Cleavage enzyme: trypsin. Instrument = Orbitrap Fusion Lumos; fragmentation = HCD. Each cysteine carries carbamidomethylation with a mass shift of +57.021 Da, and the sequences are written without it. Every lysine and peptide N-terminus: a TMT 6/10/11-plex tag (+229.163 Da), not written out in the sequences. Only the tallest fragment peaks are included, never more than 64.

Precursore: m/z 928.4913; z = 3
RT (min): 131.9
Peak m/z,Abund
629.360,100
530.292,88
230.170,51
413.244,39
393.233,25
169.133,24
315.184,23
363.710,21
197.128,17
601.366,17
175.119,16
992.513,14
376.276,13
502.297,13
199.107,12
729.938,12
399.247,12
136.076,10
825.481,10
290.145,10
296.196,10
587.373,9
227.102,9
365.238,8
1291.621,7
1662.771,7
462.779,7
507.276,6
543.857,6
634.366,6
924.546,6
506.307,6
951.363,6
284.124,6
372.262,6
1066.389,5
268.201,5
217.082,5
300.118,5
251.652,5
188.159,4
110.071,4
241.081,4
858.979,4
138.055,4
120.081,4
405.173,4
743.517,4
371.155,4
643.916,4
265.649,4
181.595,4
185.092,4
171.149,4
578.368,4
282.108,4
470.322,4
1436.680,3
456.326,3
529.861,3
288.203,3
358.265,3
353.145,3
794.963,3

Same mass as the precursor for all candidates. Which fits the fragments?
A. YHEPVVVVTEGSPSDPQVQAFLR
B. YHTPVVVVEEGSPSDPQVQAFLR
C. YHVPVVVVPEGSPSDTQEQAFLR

C, which is YHVPVVVVPEGSPSDTQEQAFLR.

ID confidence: 0.99
Fragment assignments: 110.07 -> imm H; 120.08 -> imm F; 136.08 -> imm Y; 169.13 -> internal VP-28; 175.12 -> y1; 185.09 -> internal SP; 197.13 -> internal VP; 199.11 -> internal PE-28; 217.08 -> internal DT; 227.10 -> internal PE; 230.17 -> tag ion; 265.65 -> b2(2+); 282.11 -> internal PSD-18; 284.12 -> internal PEG; 288.20 -> y2; 296.20 -> internal VPV; 300.12 -> internal PSD; 315.18 -> b3(2+); 363.71 -> b4(2+); 365.24 -> a1; 371.16 -> internal PEGS; 393.23 -> b1; 413.24 -> b5(2+); 462.78 -> b6(2+); 502.30 -> a2; 506.31 -> y4; 530.29 -> b2; 601.37 -> a3; 629.36 -> b3; 634.37 -> y5; 825.48 -> b5; 924.55 -> b6; 992.51 -> y8; 1291.62 -> y11